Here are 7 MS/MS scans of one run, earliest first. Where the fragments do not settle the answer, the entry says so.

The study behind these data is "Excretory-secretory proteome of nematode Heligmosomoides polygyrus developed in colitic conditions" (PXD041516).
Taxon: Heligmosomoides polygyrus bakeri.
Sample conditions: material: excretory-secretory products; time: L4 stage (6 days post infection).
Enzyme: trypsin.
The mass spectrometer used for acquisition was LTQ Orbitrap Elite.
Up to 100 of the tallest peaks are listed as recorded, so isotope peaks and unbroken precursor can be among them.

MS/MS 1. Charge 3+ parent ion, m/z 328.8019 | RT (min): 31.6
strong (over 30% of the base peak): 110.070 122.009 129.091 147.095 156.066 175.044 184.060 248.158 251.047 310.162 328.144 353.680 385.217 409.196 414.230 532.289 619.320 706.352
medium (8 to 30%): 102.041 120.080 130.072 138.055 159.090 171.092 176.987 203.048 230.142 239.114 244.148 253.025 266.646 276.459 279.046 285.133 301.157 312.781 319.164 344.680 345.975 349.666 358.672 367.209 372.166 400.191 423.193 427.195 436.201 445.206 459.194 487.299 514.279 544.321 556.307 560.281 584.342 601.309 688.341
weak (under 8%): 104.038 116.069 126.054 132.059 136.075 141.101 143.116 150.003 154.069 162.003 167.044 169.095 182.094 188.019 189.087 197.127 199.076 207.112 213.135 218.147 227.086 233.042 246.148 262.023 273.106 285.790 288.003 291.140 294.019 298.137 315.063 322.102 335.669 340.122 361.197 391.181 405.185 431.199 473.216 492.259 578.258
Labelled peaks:
  110.070 immonium H
  116.069 y2-NH3++
  120.080 immonium F
  122.009 a1+
  207.112 y5+++
  248.158 y2+
  251.047 a2+
  266.646 y4++
  279.046 b2+
  301.157 y5-H2O++
  310.162 y5++
  344.680 y6-H2O++
  353.680 y6++
  367.209 y3-H2O+
  372.166 internal SFH
  385.217 y3+
  409.196 y7-H2O++
  459.194 internal SSFH
  514.279 y4-H2O+
  532.289 y4+
  601.309 y5-H2O+
  619.320 y5+
  688.341 y6-H2O+
  706.352 y6+
ID: C[Methylthio]ESSFHTK
Assignment confidence: high
Modified residues: methylthio (MMTS) blocking on C1
Mass error: -0.2 ppm

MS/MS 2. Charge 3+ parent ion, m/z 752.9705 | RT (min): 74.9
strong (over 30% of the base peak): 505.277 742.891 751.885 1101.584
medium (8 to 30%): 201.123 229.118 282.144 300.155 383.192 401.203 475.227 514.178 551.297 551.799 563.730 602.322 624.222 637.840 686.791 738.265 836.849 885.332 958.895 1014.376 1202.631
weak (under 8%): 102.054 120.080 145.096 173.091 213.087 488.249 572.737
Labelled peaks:
  102.054 immonium E
  120.080 immonium F
  213.087 b2+
  475.227 y4+
  514.178 b5+
  563.730 b11-H2O++
  572.737 b11++
  624.222 y5+
  686.791 b13++
  738.265 y6+
  836.849 y14++
  885.332 y7+
  1014.376 y8+
ID: Q[Ammonia-loss]TEGDAPHHSTVEFNC[Methylthio]GNER
Assignment confidence: very low

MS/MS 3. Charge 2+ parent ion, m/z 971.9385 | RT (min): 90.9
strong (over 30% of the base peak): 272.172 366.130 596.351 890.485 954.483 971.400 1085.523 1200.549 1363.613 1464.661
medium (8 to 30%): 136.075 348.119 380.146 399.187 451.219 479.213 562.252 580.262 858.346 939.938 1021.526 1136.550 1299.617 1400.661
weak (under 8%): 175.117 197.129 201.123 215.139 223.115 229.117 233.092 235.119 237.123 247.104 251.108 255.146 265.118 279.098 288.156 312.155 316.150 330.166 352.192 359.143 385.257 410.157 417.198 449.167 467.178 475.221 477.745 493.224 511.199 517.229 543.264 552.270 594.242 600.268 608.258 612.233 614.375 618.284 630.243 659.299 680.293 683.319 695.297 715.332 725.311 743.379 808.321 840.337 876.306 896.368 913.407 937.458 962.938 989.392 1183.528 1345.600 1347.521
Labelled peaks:
  136.075 immonium Y
  175.117 y1+
  197.129 internal IT-H2O
  201.123 internal DI-CO
  215.139 internal IT
  229.117 internal DI
  233.092 b2-H2O+
  237.123 internal TY-CO
  255.146 y2-NH3+
  265.118 internal TY
  272.172 y2+
  279.098 internal YD
  312.155 internal DIT-H2O
  316.150 internal SDI
  330.166 internal DIT
  348.119 b3-H2O+
  366.130 b3+
  380.146 internal TYD
  385.257 y3+
  417.198 internal SDIT
  451.219 a4+
  477.745 y8++
  479.213 b4+
  543.264 y9++
  552.270 a5+
  562.252 b5-H2O+
  580.262 b5+
  596.351 y5+
  683.319 internal PNM[Oxidation]PNI
  725.311 b6-H2O+
  840.337 b7-H2O+
  858.346 b7+
  890.485 y8-CH4SO+
  937.458 y8-NH3+
  939.938 parent-CH4SO++
  954.483 y8+
  962.938 parent-H2O++
  989.392 b8+
  1021.526 y9-CH4SO+
  1085.523 y9+
  1136.550 y10-CH4SO+
  1183.528 y10-NH3+
  1200.549 y10+
  1299.617 y11-CH4SO+
  1345.600 y11-H2O+
  1347.521 b11+
  1363.613 y11+
  1400.661 y12-CH4SO+
  1464.661 y12+
ID: YSDITYDMPNM[Oxidation]PNIPR
Assignment confidence: fairly high
Modified residues: oxidation on M11
Mass error: +1.2 ppm

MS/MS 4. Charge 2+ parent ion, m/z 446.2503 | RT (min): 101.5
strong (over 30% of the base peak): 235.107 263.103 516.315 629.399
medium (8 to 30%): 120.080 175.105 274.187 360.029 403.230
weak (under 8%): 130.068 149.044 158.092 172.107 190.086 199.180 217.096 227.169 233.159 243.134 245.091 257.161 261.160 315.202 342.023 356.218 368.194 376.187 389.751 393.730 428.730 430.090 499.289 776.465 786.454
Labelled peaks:
  120.080 immonium F
  158.092 y1-NH3+
  235.107 a2+
  243.134 internal LE
  245.091 b2-H2O+
  257.161 y2-NH3+
  261.160 internal FL
  263.103 b2+
  274.187 y2+
  315.202 y5++
  356.218 internal LLE
  376.187 b3+
  403.230 y3+
  499.289 y4-NH3+
  516.315 y4+
  629.399 y5+
  776.465 y6+
ID: DFLLEVR
Assignment confidence: fairly high
Modified residues: none
Mass error: -0.1 ppm

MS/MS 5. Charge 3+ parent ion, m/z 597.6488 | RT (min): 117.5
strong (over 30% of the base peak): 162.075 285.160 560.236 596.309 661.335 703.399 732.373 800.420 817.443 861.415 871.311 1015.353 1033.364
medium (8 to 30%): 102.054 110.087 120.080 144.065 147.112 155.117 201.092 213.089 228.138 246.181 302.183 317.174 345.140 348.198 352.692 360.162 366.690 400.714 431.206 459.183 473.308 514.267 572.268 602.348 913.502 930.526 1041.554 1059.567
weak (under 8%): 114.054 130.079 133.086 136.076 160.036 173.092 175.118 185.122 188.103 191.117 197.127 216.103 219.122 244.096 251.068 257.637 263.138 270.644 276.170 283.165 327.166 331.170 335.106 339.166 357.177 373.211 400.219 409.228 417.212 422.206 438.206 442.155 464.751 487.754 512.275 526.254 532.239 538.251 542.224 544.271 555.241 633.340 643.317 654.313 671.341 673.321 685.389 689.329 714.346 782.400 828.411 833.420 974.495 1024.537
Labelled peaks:
  102.054 immonium E
  120.080 immonium F
  147.112 y1+
  191.117 b3-H2O++
  213.089 internal PD
  246.181 y2+
  257.637 b4++
  285.160 b2-NH3+
  302.183 b2+
  331.170 b5++
  339.166 internal EIN-H2O
  345.140 internal NTE
  357.177 internal EIN
  366.690 b6++
  400.219 y7-H2O++
  400.714 y7-NH3++
  409.228 y7++
  422.206 b7-H2O++
  431.206 b7++
  459.183 internal NTEN
  473.308 y4+
  487.754 b8++
  514.267 b4+
  560.236 internal PDFAE
  602.348 y5+
  633.340 a5+
  661.335 b5+
  673.321 internal PDFAEI
  685.389 y6-H2O+
  703.399 y6+
  732.373 b6+
  800.420 y7-NH3+
  817.443 y7+
  833.420 a7+
  861.415 b7+
  913.502 y8-NH3+
  930.526 y8+
  974.495 b8+
  1041.554 y9-H2O+
  1059.567 y9+
ID: [Delta:H(2)C(2)]-FKPDFAEINTENIVK
Assignment confidence: fairly high
Modified residues: an acetaldehyde adduct on the N-terminus
Mass error: -0.3 ppm

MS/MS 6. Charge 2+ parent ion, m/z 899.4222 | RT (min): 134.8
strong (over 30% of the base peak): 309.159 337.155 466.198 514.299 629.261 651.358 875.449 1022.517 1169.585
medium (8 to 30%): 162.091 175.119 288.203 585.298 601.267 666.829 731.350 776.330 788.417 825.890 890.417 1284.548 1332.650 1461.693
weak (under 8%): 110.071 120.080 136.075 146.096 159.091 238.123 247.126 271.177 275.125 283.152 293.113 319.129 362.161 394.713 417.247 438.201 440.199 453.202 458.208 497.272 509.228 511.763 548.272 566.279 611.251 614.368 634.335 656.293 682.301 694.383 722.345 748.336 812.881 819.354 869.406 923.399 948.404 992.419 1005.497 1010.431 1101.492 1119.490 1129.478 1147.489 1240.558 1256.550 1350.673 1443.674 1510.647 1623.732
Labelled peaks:
  110.071 immonium H
  120.080 immonium F
  136.075 immonium Y
  146.096 a1+
  175.119 y1+
  271.177 y2-NH3+
  275.125 internal HH
  288.203 y2+
  293.113 internal YE
  309.159 a2+
  337.155 b2+
  394.713 y6++
  417.247 y3+
  438.201 a3+
  458.208 internal YFF
  466.198 b3+
  497.272 y4-NH3+
  509.228 internal FSHH
  511.763 y8++
  514.299 y4+
  585.298 y9++
  601.267 a4+
  611.251 b4-H2O+
  629.261 b4+
  634.335 y5-NH3+
  651.358 y5+
  666.829 y10++
  682.301 b10-H2O++
  722.345 y11-H2O++
  731.350 y11++
  748.336 a5+
  776.330 b5+
  788.417 y6+
  812.881 y12++
  875.449 y7+
  890.417 parent-H2O++
  923.399 b6+
  992.419 b7-H2O+
  1005.497 y8-NH3+
  1010.431 b7+
  1022.517 y8+
  1119.490 a8+
  1129.478 b8-H2O+
  1147.489 b8+
  1169.585 y9+
  1256.550 a9+
  1284.548 b9+
  1332.650 y10+
  1443.674 y11-H2O+
  1461.693 y11+
  1510.647 b11+
  1623.732 b12+
ID: [Delta:H(2)C(2)]-FYEYFFSHHPELR
Assignment confidence: fairly high
Modified residues: an acetaldehyde adduct on the N-terminus
Mass error: -0.7 ppm

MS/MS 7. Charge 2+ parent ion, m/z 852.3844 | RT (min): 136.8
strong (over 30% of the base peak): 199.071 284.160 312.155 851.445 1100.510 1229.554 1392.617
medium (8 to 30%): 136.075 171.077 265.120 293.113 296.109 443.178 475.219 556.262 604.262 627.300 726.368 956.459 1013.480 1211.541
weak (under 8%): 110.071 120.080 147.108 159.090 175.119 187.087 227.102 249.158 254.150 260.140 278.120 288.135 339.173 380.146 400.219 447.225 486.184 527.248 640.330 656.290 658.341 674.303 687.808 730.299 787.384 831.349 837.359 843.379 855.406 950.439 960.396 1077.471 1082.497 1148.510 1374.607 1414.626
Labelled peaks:
  120.080 immonium F
  136.075 immonium Y
  171.077 a2+
  199.071 b2+
  265.120 internal YE-CO
  284.160 a3+
  293.113 internal YE
  296.109 y2+
  312.155 b3+
  380.146 internal YES
  443.178 y3+
  447.225 a4+
  475.219 b4+
  556.262 y4+
  604.262 b5+
  627.300 y5+
  687.808 y12-H2O++
  726.368 y6+
  730.299 b7-H2O+
  831.349 b8-H2O+
  843.379 parent-H2O++
  855.406 y7+
  956.459 y8+
  960.396 b9-H2O+
  1013.480 y9+
  1077.471 b10+
  1082.497 y10-H2O+
  1100.510 y10+
  1148.510 b11+
  1211.541 y11-H2O+
  1229.554 y11+
  1374.607 y12-H2O+
  1392.617 y12+
ID: [Delta:H(2)C(2)]-DGLYESGTEVALFC[Methylthio]K
Assignment confidence: fairly high
Modified residues: an acetaldehyde adduct on the N-terminus and methylthio (MMTS) blocking on C14
Mass error: -2.3 ppm